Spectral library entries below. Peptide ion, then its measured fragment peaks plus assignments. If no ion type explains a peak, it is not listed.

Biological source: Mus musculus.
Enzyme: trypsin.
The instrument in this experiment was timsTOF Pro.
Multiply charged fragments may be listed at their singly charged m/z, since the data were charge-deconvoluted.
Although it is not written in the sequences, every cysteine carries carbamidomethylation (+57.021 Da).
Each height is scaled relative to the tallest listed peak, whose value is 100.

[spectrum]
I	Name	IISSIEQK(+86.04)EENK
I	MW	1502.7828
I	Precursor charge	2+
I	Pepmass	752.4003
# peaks
#1 227.175[1] <b2+>
#2 314.209[1] <b3+>
#3 383.229[3] <b4-H2O+>
#4 390.200[2] <y3+>
#5 401.240[3] <b4+>
#6 486.328[1] <a5+>
#7 496.311[3] <b5-H2O+>
#8 514.323[3] <b5+>
#9 519.240[5] <y4+>
#10 643.365[4] <b6+>
#11 733.374[3] <y5+>
#12 771.426[2] <b7+>
#13 844.413[1] <y6-NH3+>
#14 861.432[9] <y6+>
#15 967.546[1] <b8-H2O+>
#16 985.558[3] <b8+>
#17 990.475[20] <y7+>
#18 1103.560[4] <y8+>
#19 1114.600[2] <b9+>
#20 1190.592[6] <y9+>
#21 1243.650[1] <b10+>
#22 1259.610[4] <y10-H2O+>
#23 1277.623[35] <y10+>
#24 1390.705[6] <y11+>
#25 1503.793[100] <precursor+>
Probability: 90%

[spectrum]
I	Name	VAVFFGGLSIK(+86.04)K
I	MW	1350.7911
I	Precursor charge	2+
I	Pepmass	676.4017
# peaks
#1 270.180[4] <b3+>
#2 295.144[2] <internal FF>
#3 328.226[2] <internal IK(+86.04)>
#4 361.243[6] <y2+>
#5 465.246[11] <internal AVFF>
#6 536.321[8] <a5+>
#7 561.362[20] <y4+>
#8 564.317[19] <b5+>
#9 621.338[8] <b6+>
#10 674.443[6] <y5+>
#11 678.367[4] <b7+>
#12 731.468[31] <y6+>
#13 773.421[2] <b8-H2O+>
#14 788.487[100] <y7+>
#15 860.465[2] <b9-H2O+>
#16 878.462[3] <b9+>
#17 935.555[97] <y8+>
#18 1064.614[3] <y9-H2O+>
#19 1082.626[79] <y9+>
#20 1181.691[39] <y10+>
#21 1205.709[2] <b11+>
#22 1351.799[83] <precursor+>
Probability: 85%